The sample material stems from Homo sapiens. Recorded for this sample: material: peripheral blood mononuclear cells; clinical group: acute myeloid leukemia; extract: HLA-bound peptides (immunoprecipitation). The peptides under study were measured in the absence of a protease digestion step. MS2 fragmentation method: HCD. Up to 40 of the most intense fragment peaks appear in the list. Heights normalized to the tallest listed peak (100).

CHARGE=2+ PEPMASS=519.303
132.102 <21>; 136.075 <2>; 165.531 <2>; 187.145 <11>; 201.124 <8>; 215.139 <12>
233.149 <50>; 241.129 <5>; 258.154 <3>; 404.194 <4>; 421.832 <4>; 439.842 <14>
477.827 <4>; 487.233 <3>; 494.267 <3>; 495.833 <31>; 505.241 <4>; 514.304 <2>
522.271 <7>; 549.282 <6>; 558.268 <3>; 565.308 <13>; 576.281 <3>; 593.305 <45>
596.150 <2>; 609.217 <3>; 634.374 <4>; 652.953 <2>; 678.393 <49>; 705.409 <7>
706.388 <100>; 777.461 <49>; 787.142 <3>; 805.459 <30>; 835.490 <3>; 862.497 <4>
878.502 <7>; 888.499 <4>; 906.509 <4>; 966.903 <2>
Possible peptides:
  TRYTALVTL (prob. 0.99)
Intensity explained: 78%; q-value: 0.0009
Peak assignments:
132.102 <21> <y1>; 136.075 <2> <immonium Y>; 165.531 <2> <?>; 187.145 <11> <?>; 201.124 <8> <int VT>; 215.139 <12> <y2-H2O>
233.149 <50> <y2>; 241.129 <5> <b2-NH3>; 258.154 <3> <b2>; 404.194 <4> <b3-NH3>; 421.832 <4> <?>; 439.842 <14> <?>
477.827 <4> <?>; 487.233 <3> <?>; 494.267 <3> <?>; 495.833 <31> <?>; 505.241 <4> <b4-NH3>; 514.304 <2> <?>
522.271 <7> <b4>; 549.282 <6> <?>; 558.268 <3> <?>; 565.308 <13> <a5>; 576.281 <3> <b5-NH3>; 593.305 <45> <b5>
596.150 <2> <?>; 609.217 <3> <?>; 634.374 <4> <?>; 652.953 <2> <?>; 678.393 <49> <a6>; 705.409 <7> <?>
706.388 <100> <b6>; 777.461 <49> <a7>; 787.142 <3> <?>; 805.459 <30> <b7>; 835.490 <3> <?>; 862.497 <4> <?>
878.502 <7> <?>; 888.499 <4> <b8-H2O>; 906.509 <4> <b8>; 966.903 <2> <?>